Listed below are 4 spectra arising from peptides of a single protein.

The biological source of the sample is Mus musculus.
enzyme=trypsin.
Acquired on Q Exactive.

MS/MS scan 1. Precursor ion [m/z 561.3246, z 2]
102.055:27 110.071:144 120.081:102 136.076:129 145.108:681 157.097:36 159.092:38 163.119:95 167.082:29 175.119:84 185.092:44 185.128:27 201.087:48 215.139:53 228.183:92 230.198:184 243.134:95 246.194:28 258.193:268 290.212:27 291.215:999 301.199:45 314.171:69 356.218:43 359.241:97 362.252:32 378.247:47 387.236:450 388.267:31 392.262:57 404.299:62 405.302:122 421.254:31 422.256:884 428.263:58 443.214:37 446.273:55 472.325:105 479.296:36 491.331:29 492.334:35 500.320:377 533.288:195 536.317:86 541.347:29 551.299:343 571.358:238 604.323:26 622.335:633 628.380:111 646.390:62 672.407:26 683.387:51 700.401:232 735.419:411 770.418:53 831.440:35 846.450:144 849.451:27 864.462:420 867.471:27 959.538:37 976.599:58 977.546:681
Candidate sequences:
1. (itraq4)-LELAEMK(itraq4)	99%
Fragment matches:
- 102.055: Imm-E
- 145.108: intact tag
- 185.128: internal LA
- 201.087: internal AE
- 215.139: internal EL-CO
- 230.198: a(1)
- 243.134: internal EL
- 258.193: b(1)
- 291.215: y(1)
- 314.171: internal ELA
- 359.241: a(2)
- 387.236: b(2)
- 422.256: y(2)
- 443.214: internal ELAE
- 472.325: a(3)
- 500.320: b(3)
- 533.288: y(3)-H2O
- 551.299: y(3)
- 571.358: b(4)
- 604.323: y(4)-H2O
- 622.335: y(4)
- 672.407: a(5)
- 700.401: b(5)
- 735.419: y(5)
- 831.440: b(6)
- 846.450: y(6)-H2O
- 864.462: y(6)

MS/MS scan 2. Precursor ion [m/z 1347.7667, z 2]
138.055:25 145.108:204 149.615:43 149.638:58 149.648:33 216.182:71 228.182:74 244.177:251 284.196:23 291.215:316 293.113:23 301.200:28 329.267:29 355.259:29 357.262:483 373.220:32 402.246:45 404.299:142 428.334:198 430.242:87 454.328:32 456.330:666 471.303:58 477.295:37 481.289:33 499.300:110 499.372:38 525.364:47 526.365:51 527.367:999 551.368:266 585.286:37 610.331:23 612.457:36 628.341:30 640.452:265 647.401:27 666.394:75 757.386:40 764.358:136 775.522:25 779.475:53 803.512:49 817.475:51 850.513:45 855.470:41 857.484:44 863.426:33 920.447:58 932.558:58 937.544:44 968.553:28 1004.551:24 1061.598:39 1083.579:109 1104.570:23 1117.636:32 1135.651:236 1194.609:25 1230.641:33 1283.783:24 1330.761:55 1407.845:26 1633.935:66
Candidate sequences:
1. (itraq4)-VLVALYEEPEK(itraq4)PTSALDFLK(itraq4)	99%
Fragment matches:
- 145.108: intact tag
- 216.182: a(1)
- 244.177: b(1)
- 284.196: internal LVA
- 291.215: y(1)
- 293.113: internal YE
- 329.267: a(2)
- 357.262: b(2)
- 402.246: internal EK(itraq4)
- 404.299: y(2)
- 428.334: a(3)
- 456.330: b(3)
- 471.303: internal K(itraq4)PT
- 481.289: internal PEK(itraq4)-H2O
- 499.300: internal PEK(itraq4)
- 499.372: a(4)
- 527.367: b(4)
- 551.368: y(3)
- 585.286: internal PTSALD
- 612.457: a(5)
- 628.341: internal EPEK(itraq4)
- 640.452: b(5)
- 666.394: y(4)
- 775.522: a(6)
- 779.475: y(5)
- 803.512: b(6)
- 817.475: y(12)++
- 850.513: y(6)
- 932.558: b(7)
- 937.544: y(7)
- 1061.598: b(8)
- 1117.636: y(9)-H2O
- 1135.651: y(9)
- 1407.845: y(10)
- 1633.935: y(12)

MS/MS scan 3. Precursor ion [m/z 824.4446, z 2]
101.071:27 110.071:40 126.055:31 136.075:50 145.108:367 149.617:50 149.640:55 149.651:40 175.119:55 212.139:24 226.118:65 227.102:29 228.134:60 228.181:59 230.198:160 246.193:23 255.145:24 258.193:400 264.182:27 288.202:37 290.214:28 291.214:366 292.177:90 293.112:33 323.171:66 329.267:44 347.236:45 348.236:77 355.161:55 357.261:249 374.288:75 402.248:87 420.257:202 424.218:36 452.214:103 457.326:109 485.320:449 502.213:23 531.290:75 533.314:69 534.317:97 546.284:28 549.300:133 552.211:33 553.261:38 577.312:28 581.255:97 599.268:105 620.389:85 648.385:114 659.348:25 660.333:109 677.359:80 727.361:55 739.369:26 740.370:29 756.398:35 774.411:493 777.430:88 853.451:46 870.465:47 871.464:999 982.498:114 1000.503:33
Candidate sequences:
1. (itraq4)-LVQYEPPQEEK(itraq4)	99%
Fragment matches:
- 101.071: Imm-Q
- 136.075: Imm-Y
- 145.108: intact tag
- 226.118: internal PQ
- 227.102: internal EP
- 228.134: internal VQ
- 230.198: a(1)
- 258.193: b(1)
- 291.214: y(1)
- 293.112: internal YE
- 323.171: internal PPQ
- 329.267: a(2)
- 355.161: internal PQE
- 357.261: b(2)
- 402.248: y(2)-H2O
- 420.257: y(2)
- 452.214: internal EPPQ
- 457.326: a(3)
- 485.320: b(3)
- 531.290: y(3)-H2O
- 549.300: y(3)
- 581.255: internal PPQEE
- 620.389: a(4)
- 648.385: b(4)
- 659.348: y(4)-H2O
- 660.333: y(4)-NH3
- 677.359: y(4)
- 756.398: y(5)-H2O
- 774.411: y(5)
- 777.430: b(5)
- 853.451: y(6)-H2O
- 871.464: y(6)
- 982.498: y(7)-H2O
- 1000.503: y(7)

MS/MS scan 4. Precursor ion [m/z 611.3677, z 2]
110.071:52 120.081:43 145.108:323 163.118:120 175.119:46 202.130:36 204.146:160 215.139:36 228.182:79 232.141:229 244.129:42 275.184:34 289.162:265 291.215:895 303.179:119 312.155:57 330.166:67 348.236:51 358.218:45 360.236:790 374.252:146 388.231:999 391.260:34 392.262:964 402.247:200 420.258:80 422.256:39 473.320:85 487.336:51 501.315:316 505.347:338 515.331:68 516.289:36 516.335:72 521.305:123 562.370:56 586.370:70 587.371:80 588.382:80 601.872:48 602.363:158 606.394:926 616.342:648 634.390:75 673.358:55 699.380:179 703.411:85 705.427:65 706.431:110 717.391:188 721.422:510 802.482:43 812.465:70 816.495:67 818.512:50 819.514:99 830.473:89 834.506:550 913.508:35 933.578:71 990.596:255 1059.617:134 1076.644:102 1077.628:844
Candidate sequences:
1. (itraq4)-SGVLDTLTK(itraq4)	99%
Fragment matches:
- 145.108: intact tag
- 204.146: a(1)
- 215.139: internal TL
- 232.141: b(1)
- 289.162: b(2)
- 291.215: y(1)
- 312.155: internal LDT-H2O
- 330.166: internal LDT
- 360.236: a(3)
- 374.252: y(2)-H2O
- 388.231: b(3)
- 392.262: y(2)
- 473.320: a(4)
- 487.336: y(3)-H2O
- 501.315: b(4)
- 505.347: y(3)
- 588.382: y(4)-H2O
- 602.363: p-H2O++
- 606.394: y(4)
- 616.342: b(5)
- 699.380: b(6)-H2O
- 703.411: y(5)-H2O
- 717.391: b(6)
- 721.422: y(5)
- 802.482: a(7)
- 812.465: b(7)-H2O
- 816.495: y(6)-H2O
- 830.473: b(7)
- 834.506: y(6)
- 913.508: b(8)-H2O
- 933.578: y(7)
- 990.596: y(8)

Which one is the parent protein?
c-Myc-binding protein (Mycbp, Q9EQS3).

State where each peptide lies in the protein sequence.
SGVLDTLTK (21-29), VLVALYEEPEKPTSALDFLK (30-49), LELAEMK (67-73), LVQYEPPQEEK (90-100).

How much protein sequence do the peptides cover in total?
47/103 residues (46%).